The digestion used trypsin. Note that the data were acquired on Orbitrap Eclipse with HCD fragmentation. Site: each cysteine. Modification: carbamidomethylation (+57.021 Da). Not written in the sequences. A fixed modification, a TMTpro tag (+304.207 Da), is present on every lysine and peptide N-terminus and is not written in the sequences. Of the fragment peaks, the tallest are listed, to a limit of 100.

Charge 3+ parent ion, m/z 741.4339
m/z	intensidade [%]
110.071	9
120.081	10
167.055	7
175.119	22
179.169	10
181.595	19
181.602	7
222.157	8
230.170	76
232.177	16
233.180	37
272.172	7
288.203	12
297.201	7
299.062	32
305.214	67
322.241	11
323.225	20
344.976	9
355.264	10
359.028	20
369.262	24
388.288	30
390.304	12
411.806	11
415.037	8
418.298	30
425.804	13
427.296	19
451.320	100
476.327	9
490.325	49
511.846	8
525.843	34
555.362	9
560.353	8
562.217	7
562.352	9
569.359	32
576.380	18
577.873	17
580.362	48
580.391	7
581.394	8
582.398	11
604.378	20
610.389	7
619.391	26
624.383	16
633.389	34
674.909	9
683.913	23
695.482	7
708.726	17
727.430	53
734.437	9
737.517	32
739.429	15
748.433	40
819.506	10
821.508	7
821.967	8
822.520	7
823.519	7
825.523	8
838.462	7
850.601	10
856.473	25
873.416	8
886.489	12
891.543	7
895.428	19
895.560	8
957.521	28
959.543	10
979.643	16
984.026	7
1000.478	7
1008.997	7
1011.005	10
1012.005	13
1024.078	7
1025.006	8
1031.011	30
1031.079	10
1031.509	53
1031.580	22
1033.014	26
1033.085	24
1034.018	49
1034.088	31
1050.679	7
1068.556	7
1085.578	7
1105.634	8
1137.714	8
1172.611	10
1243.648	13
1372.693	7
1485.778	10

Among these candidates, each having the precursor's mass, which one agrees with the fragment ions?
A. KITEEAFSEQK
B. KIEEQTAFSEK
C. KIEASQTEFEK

C = KIEASQTEFEK.

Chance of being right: 99%
Ion assignments: 120.081 [imm(F)] | 305.214 [intact tag] | 369.262 [b1(2+)] | 425.804 [b2(2+)] | 451.320 [y1] | 490.325 [b3(2+)] | 525.843 [b4(2+)] | 560.353 [b5-H2O(2+)] | 562.352 [y2-H2O] | 569.359 [b5(2+)] | 580.362 [y2] | 624.383 [b6-H2O(2+)] | 633.389 [b6(2+)] | 674.909 [b7-H2O(2+)] | 683.913 [b7(2+)] | 727.430 [y3] | 737.517 [b1] | 739.429 [b8-H2O(2+)] | 748.433 [b8(2+)] | 821.967 [b9(2+)] | 838.462 [y4-H2O] | 850.601 [b2] | 856.473 [y4] | 886.489 [b10(2+)] | 957.521 [y5] | 979.643 [b3] | 1050.679 [b4] | 1068.556 [y6-NH3] | 1085.578 [y6] | 1137.714 [b5] | 1172.611 [y7] | 1243.648 [y8] | 1372.693 [y9] | 1485.778 [y10]